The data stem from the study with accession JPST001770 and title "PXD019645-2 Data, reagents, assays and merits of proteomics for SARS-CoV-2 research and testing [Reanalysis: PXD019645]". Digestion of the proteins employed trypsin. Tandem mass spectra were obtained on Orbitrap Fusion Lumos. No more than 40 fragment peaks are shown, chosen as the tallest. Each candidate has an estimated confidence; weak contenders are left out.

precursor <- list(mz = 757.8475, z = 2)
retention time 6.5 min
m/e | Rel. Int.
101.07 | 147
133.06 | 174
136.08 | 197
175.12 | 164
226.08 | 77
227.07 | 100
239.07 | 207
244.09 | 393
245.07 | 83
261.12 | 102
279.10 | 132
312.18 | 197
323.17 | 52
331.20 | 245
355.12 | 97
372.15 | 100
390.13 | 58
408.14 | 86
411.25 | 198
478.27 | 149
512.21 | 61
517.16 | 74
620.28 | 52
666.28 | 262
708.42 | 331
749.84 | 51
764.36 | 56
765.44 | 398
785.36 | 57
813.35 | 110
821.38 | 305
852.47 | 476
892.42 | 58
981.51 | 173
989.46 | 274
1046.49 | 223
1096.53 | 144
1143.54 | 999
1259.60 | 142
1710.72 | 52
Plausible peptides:
#1 DQQPGPAGGGGDFPSK | confident
Modifications: none
Calculated monoisotopic mass: 1513.6797 Da
Mass error: +0.5 ppm
Share of listed intensity explained: 45%
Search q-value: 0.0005
Residues whose order the peaks leave open: D1-Q2, G9-D12, P14-K16
Peak annotations: 1143.54 is y13, 244.09 is b2, 821.38 is y9, 989.46 is y11, 331.20 is y3, 1046.49 is y12, 478.27 is y4, 101.07 is Q immonium, 372.15 is b3, 227.07 is b2-NH3, 355.12 is b3-NH3, 226.08 is b2-H2O, 892.42 is y10, 764.36 is y8, 323.17 is PGPA internal